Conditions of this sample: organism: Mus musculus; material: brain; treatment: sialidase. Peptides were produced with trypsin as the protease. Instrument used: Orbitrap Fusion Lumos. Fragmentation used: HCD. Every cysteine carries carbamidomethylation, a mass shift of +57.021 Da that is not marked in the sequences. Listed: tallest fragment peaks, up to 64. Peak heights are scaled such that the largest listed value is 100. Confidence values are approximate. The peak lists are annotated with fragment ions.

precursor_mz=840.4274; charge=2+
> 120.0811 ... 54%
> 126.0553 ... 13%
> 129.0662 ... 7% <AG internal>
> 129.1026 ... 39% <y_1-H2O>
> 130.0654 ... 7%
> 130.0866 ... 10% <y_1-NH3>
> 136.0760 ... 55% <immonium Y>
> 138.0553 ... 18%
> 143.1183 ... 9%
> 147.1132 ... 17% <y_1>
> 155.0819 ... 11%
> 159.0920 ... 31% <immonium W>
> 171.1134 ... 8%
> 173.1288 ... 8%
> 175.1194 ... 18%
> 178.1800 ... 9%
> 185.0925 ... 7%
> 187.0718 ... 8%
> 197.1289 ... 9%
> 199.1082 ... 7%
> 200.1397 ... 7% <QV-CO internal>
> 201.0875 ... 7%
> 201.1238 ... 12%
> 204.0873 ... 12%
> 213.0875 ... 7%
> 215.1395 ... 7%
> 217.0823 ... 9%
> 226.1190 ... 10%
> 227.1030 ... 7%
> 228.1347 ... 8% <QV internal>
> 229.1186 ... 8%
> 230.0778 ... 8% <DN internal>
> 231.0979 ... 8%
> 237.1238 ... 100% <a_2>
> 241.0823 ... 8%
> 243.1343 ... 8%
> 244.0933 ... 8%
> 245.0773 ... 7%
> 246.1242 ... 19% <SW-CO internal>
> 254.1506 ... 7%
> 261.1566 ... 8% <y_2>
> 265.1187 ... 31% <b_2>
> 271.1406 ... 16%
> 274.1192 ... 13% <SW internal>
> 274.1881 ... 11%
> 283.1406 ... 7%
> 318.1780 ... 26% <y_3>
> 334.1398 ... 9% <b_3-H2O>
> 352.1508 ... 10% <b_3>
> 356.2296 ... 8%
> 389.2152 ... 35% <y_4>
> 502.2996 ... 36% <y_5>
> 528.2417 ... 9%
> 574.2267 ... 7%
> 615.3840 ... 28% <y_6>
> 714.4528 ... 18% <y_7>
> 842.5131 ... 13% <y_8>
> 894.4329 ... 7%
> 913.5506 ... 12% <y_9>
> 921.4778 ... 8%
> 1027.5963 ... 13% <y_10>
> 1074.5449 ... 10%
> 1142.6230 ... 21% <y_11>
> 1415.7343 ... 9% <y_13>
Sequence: TYSWDNAQVILAGNK, 99%
Molecular formula: C75H114N20O24
Share of listed intensity explained: 60%
Bonds covered: 13 of 14
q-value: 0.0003
Organism: Mus musculus
Measured neutral mass: 1678.840 Da
Order not shown by the fragments: T1-Y2